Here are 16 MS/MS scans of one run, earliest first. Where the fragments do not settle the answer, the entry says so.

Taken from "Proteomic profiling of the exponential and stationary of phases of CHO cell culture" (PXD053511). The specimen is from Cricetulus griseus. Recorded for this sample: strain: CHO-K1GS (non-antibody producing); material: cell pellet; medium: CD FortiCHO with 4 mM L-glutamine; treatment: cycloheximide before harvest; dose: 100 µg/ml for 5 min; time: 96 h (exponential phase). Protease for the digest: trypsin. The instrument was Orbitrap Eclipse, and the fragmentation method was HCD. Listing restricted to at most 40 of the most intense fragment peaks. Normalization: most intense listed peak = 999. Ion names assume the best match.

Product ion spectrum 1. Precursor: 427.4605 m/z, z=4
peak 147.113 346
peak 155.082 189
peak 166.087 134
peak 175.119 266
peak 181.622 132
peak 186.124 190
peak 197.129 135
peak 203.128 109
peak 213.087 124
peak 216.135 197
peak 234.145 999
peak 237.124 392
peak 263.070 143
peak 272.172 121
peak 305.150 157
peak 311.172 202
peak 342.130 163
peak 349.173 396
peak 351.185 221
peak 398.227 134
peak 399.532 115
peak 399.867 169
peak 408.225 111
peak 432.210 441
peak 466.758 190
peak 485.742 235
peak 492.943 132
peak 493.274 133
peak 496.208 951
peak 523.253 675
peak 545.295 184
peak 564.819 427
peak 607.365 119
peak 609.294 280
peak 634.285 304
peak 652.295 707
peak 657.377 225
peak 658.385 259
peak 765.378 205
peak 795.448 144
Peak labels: 147.113 y1, 181.622 y3++, 485.742 b9++
Hits: {"GGEHLLHEPMEDSKK": 0.60}
Observed mass: 1705.813 Da

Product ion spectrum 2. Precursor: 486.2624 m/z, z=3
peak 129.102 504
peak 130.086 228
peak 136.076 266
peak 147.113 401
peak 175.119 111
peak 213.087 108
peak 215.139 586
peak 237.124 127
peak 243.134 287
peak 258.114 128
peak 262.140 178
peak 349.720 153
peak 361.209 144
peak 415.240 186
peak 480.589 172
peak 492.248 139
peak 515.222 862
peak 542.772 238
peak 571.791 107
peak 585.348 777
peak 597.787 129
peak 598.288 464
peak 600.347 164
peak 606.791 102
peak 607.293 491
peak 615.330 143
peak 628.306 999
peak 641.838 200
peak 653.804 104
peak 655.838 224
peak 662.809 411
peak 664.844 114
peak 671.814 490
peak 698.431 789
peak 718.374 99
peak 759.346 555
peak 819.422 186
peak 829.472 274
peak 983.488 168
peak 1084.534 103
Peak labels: 129.102 y1-H2O, 130.086 y1-NH3, 147.113 y1, 258.114 b4++, 349.720 y6++, 415.240 y7++, 480.589 p-NH3+++, 515.222 b4, 571.791 b9++, 585.348 y5, 628.306 b5, 655.838 b11++, 698.431 y6, 759.346 b6, 829.472 y7
Hits: {"QRDDIMINRPAK": 0.99}
Monoisotopic mass: 1455.7616 Da
Protein's organism: Cricetulus griseus
Observed mass: 1455.765 Da

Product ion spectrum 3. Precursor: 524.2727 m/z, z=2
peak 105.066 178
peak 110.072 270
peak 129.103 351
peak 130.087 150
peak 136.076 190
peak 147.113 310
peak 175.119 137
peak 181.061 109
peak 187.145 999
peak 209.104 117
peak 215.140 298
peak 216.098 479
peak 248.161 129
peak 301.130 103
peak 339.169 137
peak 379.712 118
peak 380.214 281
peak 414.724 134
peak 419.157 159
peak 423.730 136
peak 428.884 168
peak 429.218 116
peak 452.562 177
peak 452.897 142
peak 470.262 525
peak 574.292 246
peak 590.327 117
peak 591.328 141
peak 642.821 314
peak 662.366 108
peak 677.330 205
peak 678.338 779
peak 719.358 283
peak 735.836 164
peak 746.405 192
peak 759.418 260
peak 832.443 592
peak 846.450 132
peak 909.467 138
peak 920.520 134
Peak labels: 129.103 y1-H2O, 130.087 y1-NH3, 147.113 y1, 216.098 b2, 248.161 y2, 719.358 y6, 832.443 y7
Hits: {"SQLNDLETK": 0.99}
Monoisotopic mass: 1046.5244 Da
Observed mass: 1046.531 Da

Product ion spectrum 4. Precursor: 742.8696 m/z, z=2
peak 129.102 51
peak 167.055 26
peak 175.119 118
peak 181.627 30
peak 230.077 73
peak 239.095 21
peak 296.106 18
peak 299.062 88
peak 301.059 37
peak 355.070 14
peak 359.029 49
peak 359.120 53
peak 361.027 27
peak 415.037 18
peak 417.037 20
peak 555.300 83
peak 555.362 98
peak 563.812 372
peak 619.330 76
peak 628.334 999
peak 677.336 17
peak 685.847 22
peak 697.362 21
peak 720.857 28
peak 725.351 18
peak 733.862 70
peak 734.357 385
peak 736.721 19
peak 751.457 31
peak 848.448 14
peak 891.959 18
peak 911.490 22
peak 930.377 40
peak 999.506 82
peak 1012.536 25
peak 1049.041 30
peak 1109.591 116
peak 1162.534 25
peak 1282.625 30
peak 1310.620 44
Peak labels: 175.119 y1, 230.077 b2, 359.120 b3, 555.300 y10-NH3++, 555.362 y5, 563.812 y10++, 619.330 y11-H2O++, 628.334 y11++, 677.336 y12-NH3++, 685.847 y12++, 733.862 p-H2O++, 734.357 p-NH3++, 751.457 y7-NH3, 911.490 y8-NH3, 930.377 b8, 1012.536 y9-NH3, 1109.591 y10-NH3, 1282.625 a12, 1310.620 b12
Hits: {"NDEPTC(cam)GRPLGIR": 0.90}
Monoisotopic mass: 1483.7202 Da
Protein's organism: Cricetulus griseus
Observed mass: 1483.725 Da

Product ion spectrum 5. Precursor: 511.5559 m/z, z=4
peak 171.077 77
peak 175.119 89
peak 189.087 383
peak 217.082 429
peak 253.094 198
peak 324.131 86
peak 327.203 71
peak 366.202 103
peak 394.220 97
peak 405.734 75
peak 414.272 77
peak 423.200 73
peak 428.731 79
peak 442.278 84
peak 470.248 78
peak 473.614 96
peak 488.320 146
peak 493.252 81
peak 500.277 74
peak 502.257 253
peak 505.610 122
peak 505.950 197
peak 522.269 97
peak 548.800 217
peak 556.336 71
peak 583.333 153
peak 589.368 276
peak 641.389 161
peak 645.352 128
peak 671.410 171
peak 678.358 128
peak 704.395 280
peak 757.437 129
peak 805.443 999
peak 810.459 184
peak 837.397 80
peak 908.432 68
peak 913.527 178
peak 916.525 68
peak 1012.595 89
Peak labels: 327.203 y7-H2O++, 414.272 y4, 671.410 y7
Hits: {"TQKPPQKPAPTVVSVAPAVK": 0.60}
Observed mass: 2042.194 Da
Probably mixed in: SETDTSLIR (2+), giving 175.119 y1, 217.082 b2, 488.320 y4, 589.368 y5, 704.395 y6, 805.443 y7

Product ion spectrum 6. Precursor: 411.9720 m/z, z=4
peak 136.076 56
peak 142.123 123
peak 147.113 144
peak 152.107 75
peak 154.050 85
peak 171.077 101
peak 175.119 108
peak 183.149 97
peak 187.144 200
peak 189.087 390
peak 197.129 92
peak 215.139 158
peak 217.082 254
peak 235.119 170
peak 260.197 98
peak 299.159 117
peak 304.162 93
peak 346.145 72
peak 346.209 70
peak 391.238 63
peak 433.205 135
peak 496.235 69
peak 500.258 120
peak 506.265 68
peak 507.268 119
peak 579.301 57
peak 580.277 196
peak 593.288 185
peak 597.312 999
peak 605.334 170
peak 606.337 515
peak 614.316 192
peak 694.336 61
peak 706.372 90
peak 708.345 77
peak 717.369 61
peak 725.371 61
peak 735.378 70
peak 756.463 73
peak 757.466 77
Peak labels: 175.119 y1, 187.144 a2, 197.129 b2-H2O, 215.139 b2, 299.159 y5++, 496.235 internal-HMIN, 500.258 y4, 579.301 y5-H2O, 593.288 internal-PHMIN, 597.312 y5, 706.372 internal-PHMINL, 708.345 y6-NH3, 725.371 y6
Hits: {"LTPHMINLQPSHTR": 0.90}
Monoisotopic mass: 1643.8566 Da
Observed mass: 1643.859 Da

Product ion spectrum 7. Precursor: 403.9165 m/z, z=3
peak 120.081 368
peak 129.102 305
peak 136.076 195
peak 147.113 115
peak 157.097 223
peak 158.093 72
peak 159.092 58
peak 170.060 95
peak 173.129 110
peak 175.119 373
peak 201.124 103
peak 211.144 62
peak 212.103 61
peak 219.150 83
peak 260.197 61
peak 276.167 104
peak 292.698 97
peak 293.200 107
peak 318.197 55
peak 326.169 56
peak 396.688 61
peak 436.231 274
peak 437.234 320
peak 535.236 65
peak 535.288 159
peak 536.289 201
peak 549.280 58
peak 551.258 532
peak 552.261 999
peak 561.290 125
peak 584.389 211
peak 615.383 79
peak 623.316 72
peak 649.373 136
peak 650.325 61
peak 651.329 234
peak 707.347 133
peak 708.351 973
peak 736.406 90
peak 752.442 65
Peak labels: 158.093 y1-NH3, 175.119 y1, 211.144 b2, 292.698 y5++, 584.389 y5
Hits: {"IPNSTIPALKR": 0.90}
Monoisotopic mass: 1208.7241 Da
Observed mass: 1208.728 Da

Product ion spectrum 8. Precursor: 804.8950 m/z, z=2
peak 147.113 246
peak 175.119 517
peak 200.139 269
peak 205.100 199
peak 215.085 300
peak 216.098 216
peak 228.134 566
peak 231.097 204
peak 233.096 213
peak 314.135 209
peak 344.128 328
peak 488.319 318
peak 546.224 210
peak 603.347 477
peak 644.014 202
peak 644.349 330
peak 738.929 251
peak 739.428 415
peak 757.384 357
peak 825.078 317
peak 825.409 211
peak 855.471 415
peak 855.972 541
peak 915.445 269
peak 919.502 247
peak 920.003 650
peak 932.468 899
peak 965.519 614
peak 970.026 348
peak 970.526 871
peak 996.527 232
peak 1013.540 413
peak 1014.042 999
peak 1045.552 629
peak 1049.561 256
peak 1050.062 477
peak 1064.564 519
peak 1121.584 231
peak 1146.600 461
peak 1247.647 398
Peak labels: 147.113 y1, 205.100 a2, 215.085 b2-H2O, 233.096 b2, 344.128 b3-H2O, 546.224 b5-H2O, 915.445 y8-NH3, 932.468 y8, 1045.552 y9, 1146.600 y10, 1247.647 y11
Hits: {"MTETTIQEEQASIK": 0.90}
Monoisotopic mass: 1607.7713 Da
Observed mass: 1607.775 Da

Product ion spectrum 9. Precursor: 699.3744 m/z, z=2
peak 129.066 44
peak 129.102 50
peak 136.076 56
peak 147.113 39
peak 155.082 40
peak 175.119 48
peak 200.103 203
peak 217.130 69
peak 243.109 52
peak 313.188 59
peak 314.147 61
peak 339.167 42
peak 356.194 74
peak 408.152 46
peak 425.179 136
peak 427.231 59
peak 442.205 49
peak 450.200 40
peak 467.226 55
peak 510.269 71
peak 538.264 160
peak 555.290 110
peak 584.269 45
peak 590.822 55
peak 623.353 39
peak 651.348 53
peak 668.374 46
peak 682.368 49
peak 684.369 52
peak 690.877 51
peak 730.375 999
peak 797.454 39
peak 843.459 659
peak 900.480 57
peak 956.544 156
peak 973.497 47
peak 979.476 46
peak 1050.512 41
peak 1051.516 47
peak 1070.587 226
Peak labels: 129.066 b2, 175.119 y1, 200.103 b3, 243.109 internal-QN, 314.147 internal-AQN, 356.194 internal-QNI, 425.179 b5-NH3, 427.231 internal-AQNI, 442.205 b5, 538.264 b6-NH3, 555.290 b6, 590.822 y12-H2O++, 651.348 b7-NH3, 668.374 b7, 956.544 y10, 1070.587 y11
Hits: {"GAAQNIIPASTGAAR": 0.85}
Monoisotopic mass: 1396.7423 Da
Observed mass: 1396.734 Da

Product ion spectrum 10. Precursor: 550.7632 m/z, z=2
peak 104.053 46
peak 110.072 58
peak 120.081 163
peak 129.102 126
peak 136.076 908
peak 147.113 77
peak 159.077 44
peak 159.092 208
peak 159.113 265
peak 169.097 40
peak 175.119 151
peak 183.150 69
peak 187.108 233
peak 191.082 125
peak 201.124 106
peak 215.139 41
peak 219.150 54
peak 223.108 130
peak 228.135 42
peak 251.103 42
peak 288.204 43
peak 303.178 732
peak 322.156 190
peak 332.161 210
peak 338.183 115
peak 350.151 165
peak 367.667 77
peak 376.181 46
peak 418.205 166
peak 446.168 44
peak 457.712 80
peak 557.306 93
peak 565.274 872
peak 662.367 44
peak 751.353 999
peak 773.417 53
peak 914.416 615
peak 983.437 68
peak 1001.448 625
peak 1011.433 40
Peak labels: 120.081 immonium F, 136.076 immonium Y, 159.092 immonium W, 159.113 a2, 169.097 b2-H2O, 175.119 y1, 187.108 b2, 223.108 internal-SY-CO, 251.103 internal-SY, 303.178 y2, 322.156 internal-YW-CO, 332.161 b3-H2O, 350.151 internal-YW, 367.667 y5-NH3++, 376.181 y5++, 418.205 y3, 457.712 y6++, 565.274 y4, 751.353 y5, 914.416 y6, 983.437 y7-H2O, 1001.448 y7
Hits: {"VSYWFDQR": 0.99}
Monoisotopic mass: 1099.5087 Da
Observed mass: 1099.512 Da

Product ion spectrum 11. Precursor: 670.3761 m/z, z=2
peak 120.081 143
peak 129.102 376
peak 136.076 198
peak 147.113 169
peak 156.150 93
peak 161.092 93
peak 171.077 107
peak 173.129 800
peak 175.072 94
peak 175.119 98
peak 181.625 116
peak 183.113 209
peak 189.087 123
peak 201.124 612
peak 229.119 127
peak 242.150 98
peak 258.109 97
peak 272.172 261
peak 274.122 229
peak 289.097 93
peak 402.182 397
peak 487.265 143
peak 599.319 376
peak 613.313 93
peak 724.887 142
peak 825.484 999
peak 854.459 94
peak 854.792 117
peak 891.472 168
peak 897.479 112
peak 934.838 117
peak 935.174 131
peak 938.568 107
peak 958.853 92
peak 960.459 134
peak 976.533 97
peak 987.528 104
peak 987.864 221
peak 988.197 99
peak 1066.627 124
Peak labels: 129.102 y1-H2O, 147.113 y1, 242.150 internal-LGA, 274.122 b2, 402.182 b3, 825.484 y9, 938.568 y10, 1066.627 y11
Hits: {"LC(cam)QIPVLGASGPK": 0.90}
Monoisotopic mass: 1338.7330 Da
Observed mass: 1338.738 Da

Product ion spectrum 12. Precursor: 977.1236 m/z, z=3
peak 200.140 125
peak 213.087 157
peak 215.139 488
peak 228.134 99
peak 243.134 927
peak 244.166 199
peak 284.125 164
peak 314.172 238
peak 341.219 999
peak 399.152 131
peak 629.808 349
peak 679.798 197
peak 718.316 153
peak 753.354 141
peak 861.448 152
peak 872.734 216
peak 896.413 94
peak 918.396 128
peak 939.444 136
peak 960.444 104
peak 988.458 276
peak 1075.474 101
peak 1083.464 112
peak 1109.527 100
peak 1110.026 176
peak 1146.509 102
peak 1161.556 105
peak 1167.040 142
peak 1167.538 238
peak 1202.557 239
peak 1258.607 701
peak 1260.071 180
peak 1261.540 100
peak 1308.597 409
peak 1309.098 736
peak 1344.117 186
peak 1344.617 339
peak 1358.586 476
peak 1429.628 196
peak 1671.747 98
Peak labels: 213.087 internal-PD, 215.139 a2, 243.134 b2, 244.166 y2, 284.125 internal-APD, 314.172 b3, 341.219 y3, 399.152 internal-PDAD, 629.808 y11++, 718.316 internal-PRSDFD, 861.448 y7, 872.734 y23+++, 896.413 y24+++, 988.458 y17++, 1109.527 y19++, 1110.026 y19++ isotope, 1161.556 y10, 1167.040 y20++, 1167.538 y20++ isotope, 1202.557 y21++, 1258.607 y11, 1260.071 y22++, 1308.597 y23++, 1309.098 y23++ isotope, 1344.117 y24++, 1344.617 y24++ isotope, 1671.747 b15
Hits: {"LEAPDADELPRSDFDPGQDTYQQPPK": 0.90}
Monoisotopic mass: 2928.3414 Da
Observed mass: 2928.349 Da

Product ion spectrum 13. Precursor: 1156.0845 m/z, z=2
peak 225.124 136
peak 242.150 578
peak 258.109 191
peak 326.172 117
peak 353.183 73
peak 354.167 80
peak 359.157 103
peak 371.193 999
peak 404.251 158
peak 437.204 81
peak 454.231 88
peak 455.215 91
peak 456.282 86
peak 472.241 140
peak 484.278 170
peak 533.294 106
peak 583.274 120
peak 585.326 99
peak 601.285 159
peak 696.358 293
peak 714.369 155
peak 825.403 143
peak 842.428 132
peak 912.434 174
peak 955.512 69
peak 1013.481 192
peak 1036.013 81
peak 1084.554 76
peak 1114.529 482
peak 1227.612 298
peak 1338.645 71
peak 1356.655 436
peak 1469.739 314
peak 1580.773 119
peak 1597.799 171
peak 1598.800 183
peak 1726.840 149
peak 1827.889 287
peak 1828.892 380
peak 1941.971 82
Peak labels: 225.124 b2-NH3, 242.150 b2, 258.109 internal-QE, 353.183 b3-H2O, 354.167 b3-NH3, 359.157 internal-TEQ, 371.193 b3, 404.251 y3, 456.282 a4, 472.241 internal-QEIT, 484.278 b4, 533.294 y4, 585.326 b5, 696.358 y5, 714.369 b6, 825.403 y6, 842.428 b7, 912.434 y7, 955.512 b8, 1013.481 y8, 1084.554 b9, 1114.529 y9, 1227.612 y10, 1338.645 y11-H2O, 1356.655 y11, 1469.739 y12, 1580.773 y13-NH3, 1597.799 y13, 1598.800 y13 isotope, 1726.840 y14, 1827.889 y15, 1828.892 y15 isotope
Hits: {"IQEITEQLEITTSEYEKEK": 0.99}
Monoisotopic mass: 2310.1479 Da
Observed mass: 2310.154 Da

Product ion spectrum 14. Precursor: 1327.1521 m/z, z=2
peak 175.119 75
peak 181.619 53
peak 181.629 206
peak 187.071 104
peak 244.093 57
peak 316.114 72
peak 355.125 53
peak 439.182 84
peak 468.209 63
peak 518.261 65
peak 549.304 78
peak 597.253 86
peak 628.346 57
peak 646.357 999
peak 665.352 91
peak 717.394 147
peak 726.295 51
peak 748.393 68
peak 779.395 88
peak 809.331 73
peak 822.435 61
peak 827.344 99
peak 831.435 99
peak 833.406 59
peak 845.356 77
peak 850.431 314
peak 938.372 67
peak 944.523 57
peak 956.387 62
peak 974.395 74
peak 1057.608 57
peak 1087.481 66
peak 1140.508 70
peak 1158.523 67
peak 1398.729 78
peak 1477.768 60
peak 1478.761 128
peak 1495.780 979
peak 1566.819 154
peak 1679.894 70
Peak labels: 187.071 internal-GE, 244.093 internal-GEG, 316.114 internal-EGE, 439.182 internal-PPED, 468.209 b5-H2O, 549.304 y5, 597.253 b6-H2O, 628.346 y6-H2O, 646.357 y6, 665.352 internal-PPEDLL, 717.394 y7, 726.295 b7-H2O, 748.393 y14++, 827.344 b8-H2O, 831.435 y8, 845.356 b8, 944.523 y9, 956.387 b9-H2O, 974.395 b9, 1057.608 y10, 1087.481 b10, 1140.508 b11-H2O, 1158.523 b11, 1398.729 y13, 1477.768 y14-H2O, 1478.761 y14-NH3, 1495.780 y14, 1566.819 y15, 1679.894 y16
Hits: {"ELGEGEETELAPPEDLLNAPPAFSK": 0.90}
Monoisotopic mass: 2652.2807 Da
Observed mass: 2652.290 Da

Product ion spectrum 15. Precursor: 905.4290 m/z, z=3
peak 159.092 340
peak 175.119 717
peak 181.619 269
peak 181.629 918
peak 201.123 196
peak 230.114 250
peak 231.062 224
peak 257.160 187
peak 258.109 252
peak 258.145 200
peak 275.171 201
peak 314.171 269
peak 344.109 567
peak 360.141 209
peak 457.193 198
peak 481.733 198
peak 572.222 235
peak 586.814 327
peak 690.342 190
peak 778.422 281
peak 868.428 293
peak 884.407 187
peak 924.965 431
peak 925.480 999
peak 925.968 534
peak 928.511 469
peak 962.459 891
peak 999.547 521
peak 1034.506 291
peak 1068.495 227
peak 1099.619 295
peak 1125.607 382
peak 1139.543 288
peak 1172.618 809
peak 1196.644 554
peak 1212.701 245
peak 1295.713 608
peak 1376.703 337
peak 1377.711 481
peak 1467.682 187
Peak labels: 159.092 immonium W, 230.114 a2, 257.160 y2-H2O, 258.109 b2, 258.145 y2-NH3, 275.171 y2, 360.141 internal-MPM, 586.814 y10++, 924.965 y16++, 1172.618 y10, 1376.703 y12, 1377.711 y12 isotope
Hits: {"QEFGWSMPMMIGFPLSEDKLDQK": 0.60}
Observed mass: 2713.265 Da

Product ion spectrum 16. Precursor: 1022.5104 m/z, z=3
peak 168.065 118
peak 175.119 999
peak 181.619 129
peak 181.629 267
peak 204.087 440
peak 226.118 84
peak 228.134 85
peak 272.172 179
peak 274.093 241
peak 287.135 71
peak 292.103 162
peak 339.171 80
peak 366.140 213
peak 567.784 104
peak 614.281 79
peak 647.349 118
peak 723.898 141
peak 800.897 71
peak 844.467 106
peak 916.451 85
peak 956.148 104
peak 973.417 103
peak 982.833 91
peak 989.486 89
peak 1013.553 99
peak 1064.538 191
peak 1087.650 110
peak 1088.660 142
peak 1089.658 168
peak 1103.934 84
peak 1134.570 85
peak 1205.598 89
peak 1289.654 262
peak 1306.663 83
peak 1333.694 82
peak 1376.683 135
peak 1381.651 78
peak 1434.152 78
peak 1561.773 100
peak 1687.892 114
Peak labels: 287.135 b3, 916.451 b9, 1064.538 y9, 1134.570 b11, 1205.598 b12, 1289.654 y11, 1376.683 y12, 1561.773 b16
Hits: {"SQAAM(ox)LVQAFAAVEAGQSPQAWLSMLTDK": 0.90}
Monoisotopic mass: 3064.4998 Da
Observed mass: 3064.509 Da